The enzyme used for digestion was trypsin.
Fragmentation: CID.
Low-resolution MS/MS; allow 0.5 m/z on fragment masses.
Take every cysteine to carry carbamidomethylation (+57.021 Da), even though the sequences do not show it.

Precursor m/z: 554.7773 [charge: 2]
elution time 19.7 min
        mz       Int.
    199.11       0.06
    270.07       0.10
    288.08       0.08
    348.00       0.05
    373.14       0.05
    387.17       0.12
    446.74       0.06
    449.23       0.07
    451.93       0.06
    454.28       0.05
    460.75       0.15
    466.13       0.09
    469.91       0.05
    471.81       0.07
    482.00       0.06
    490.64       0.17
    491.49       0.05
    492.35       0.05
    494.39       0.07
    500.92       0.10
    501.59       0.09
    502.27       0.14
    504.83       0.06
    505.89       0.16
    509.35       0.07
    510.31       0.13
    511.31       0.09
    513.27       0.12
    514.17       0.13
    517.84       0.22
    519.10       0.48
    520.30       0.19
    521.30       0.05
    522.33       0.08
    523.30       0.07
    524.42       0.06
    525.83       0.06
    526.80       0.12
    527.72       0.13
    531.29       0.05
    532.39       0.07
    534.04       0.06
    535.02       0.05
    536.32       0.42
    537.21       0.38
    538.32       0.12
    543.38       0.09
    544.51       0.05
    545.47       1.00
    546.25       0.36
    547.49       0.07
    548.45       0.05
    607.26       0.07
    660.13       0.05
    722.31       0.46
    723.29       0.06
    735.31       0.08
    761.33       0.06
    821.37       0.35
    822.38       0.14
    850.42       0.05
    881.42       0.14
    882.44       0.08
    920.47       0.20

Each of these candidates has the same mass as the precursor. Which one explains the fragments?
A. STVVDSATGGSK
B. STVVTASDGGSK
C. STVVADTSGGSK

Answer: A

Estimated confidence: 99%
Peak annotations:
  270.07 b3-H2O
  288.08 b3
  387.17 b4
  449.23 y5
  460.75 y10^2+
  502.27 b5
  520.30 y6
  521.30 y6 iso1
  545.47 precursor-H2O^2+
  607.26 y7
  722.31 y8
  723.29 y8 iso1
  761.33 b8
  821.37 y9
  822.38 y9 iso1
  920.47 y10